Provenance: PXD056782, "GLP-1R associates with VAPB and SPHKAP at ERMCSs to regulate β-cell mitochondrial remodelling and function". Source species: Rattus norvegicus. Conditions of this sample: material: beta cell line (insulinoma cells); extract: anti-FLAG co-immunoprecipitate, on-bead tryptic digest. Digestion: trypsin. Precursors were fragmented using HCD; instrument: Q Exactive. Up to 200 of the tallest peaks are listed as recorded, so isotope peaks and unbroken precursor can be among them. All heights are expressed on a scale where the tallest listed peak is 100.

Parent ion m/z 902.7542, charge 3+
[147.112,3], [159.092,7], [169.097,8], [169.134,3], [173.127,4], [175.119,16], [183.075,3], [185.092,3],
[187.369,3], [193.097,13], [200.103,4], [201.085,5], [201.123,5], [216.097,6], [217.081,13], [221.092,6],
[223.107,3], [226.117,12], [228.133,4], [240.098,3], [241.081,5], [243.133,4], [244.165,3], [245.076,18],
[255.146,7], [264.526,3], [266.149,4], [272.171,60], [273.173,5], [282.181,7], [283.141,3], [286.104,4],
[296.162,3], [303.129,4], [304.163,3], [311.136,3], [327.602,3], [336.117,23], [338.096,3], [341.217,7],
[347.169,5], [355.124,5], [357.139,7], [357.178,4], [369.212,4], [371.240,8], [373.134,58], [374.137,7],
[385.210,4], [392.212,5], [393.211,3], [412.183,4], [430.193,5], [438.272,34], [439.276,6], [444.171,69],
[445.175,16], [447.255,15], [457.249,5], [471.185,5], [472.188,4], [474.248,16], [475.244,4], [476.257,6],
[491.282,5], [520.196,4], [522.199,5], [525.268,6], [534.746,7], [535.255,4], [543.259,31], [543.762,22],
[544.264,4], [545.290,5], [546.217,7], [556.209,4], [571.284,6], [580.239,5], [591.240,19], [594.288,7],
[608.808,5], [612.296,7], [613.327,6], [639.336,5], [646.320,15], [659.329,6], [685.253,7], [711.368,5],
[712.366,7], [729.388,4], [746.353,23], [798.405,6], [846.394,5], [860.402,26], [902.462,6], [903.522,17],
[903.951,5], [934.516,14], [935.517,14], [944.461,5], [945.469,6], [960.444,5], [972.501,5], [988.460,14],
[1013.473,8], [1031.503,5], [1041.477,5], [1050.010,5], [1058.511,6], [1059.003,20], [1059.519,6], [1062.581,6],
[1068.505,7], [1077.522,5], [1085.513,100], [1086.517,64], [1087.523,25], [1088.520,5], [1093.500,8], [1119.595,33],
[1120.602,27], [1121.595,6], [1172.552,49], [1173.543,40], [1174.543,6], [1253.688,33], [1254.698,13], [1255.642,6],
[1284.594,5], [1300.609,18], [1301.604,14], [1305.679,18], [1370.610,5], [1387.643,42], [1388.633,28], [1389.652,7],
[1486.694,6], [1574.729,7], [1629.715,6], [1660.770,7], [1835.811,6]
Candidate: DEQAFPALSSSSVSQSPQNSNACVPR (prob. 99%)
Modified residues: none
Chemical formula: C111H176N34O43S
Monoisotopic mass: 2705.2351 Da
Precursor error: +2.1 ppm
Share of listed intensity explained: 53%
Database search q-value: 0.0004
Order not shown by the fragments: D1-E2, P6-S10
Identified fragments: int. PA 169.10, int. LS-CO 173.13, y1 175.12, int. SP 185.09, int. QA 200.10, int. LS 201.12, int. SQ 216.10, a2 217.08, int. PQ 226.12, b2 245.08, y2-NH3 255.15, y2 272.17, y2 isotope 273.17, int. PAL 282.18, int. SQS 303.13, int. QAF 347.17, b3-H2O 355.12, int. PALS 369.21, y3 371.24, b3 373.13, b3 isotope 374.14, b4 444.17, b4 isotope 445.18, y4 474.25, y10-NH3²⁺ 534.75, y10²⁺ 543.26, y10²⁺ isotope 543.76, y10²⁺ 2nd isotope 544.26, y5 545.29, b5 591.24, y6 659.33, y7 746.35, y8 860.40, y9 988.46, y21²⁺ 1058.51, y10 1085.51, y10 isotope 1086.52, y10 2nd isotope 1087.52, y10 3rd isotope 1088.52, y11 1172.55, y12 1300.61, y12 isotope 1301.60, y13-NH3 1370.61, y13 1387.64, y14 1486.69, y16 1660.77